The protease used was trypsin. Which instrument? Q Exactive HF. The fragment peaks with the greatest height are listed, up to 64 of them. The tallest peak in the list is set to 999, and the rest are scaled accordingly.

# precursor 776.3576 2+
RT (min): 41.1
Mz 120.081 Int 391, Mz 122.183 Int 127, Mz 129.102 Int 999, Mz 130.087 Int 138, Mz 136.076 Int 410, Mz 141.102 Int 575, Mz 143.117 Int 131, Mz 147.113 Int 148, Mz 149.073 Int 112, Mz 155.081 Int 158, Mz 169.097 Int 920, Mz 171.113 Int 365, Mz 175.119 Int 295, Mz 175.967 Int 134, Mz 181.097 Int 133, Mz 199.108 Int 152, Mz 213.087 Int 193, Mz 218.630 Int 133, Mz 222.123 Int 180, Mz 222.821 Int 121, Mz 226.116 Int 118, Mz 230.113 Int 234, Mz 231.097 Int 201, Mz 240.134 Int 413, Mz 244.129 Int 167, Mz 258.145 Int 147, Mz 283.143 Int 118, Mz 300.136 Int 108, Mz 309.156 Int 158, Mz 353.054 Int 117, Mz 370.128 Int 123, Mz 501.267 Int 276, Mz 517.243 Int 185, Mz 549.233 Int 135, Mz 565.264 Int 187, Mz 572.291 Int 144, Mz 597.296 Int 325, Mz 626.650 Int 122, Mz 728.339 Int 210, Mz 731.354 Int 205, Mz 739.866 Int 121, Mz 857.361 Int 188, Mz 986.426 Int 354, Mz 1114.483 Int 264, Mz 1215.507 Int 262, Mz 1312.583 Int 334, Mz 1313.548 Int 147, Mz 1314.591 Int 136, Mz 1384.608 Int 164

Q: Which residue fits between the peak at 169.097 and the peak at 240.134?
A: The residue mass of alanine (A) is 71.037, which matches the gap of 71.037.

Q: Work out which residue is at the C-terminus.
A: Arginine (R)

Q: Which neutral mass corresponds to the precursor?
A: 1550.701 Da, from (m/z − 1.00728) × 2.

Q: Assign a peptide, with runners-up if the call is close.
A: APAPTQEEMSSTFR (0.99)

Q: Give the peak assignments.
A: 175.119: y1, 597.296: y5, 728.339: y6, 986.426: y8, 1114.483: y9, 1312.583: y11, 169.097: b2, 240.134: b3, 549.233: y9-17^2+, 222.123: b3-18, 141.102: a2, 120.081: imm(F)

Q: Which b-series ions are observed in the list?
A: b2 and b3.

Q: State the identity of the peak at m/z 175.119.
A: Ion: y1. m/z: 175.119. Corresponds to the last residue (R), charge 1+.